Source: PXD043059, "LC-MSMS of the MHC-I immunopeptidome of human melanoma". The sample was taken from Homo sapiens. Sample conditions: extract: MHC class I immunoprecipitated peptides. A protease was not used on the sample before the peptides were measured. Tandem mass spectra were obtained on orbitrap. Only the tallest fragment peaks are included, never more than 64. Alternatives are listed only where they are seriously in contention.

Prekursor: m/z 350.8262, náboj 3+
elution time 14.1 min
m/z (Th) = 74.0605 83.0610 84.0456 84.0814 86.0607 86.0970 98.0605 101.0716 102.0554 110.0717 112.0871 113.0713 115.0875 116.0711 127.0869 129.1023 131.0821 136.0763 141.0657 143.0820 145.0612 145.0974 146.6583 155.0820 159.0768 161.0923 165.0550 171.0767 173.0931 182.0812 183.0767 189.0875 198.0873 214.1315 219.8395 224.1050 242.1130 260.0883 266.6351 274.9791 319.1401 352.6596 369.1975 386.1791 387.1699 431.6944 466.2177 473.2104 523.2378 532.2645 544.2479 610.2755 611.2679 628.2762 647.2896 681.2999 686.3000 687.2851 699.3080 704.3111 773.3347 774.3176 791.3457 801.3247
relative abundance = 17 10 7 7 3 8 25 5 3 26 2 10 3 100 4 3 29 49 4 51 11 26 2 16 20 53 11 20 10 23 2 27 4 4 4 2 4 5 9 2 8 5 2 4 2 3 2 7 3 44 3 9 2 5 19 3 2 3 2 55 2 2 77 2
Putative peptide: STASGDGRHY (prob. 0.99)
Theoretical neutral mass: 1049.4526 Da
Error: +3.9 ppm
Source protein: Guanine nucleotide-binding protein G(s) subunit alpha isoforms short (GNAS, P63092)
Protein's organism: Homo sapiens
Precursor neutral mass: 1049.457 Da
Residues the ladder does not order: S1-T2, G7-R8
What each peak is: y1 at 182.0812 | y2 at 319.1401 | y4 at 532.2645 | y4^2+ at 266.6351 | y5 at 647.2896 | y6 at 704.3111 | y6^2+ at 352.6596 | y7 at 791.3457 | y8^2+ at 431.6944 | b2 at 189.0875 | y6-18 at 686.3000 | y6-17 at 687.2851 | y7-18 at 773.3347 | y7-17 at 774.3176 | y7-18^2+ at 387.1699 | y9-18^2+ at 473.2104 | b2-18 at 171.0767 | b3-18 at 242.1130 | a2 at 161.0923 | internal-AS-28 at 131.0821 | internal-AS-18 at 141.0657 | internal-SG at 145.0612 | internal-TA-28 at 145.0974 | internal-TA-18 at 155.0820 | internal-AS at 159.0768 | internal-TA at 173.0931 | internal-GR at 214.1315 | internal-SGD at 260.0883 | internal-GDGR at 386.1791 | internal-DGRH at 466.2177 | T immonium at 74.0605 | H immonium at 110.0717 | R-17 immonium at 112.0871 | Y immonium at 136.0763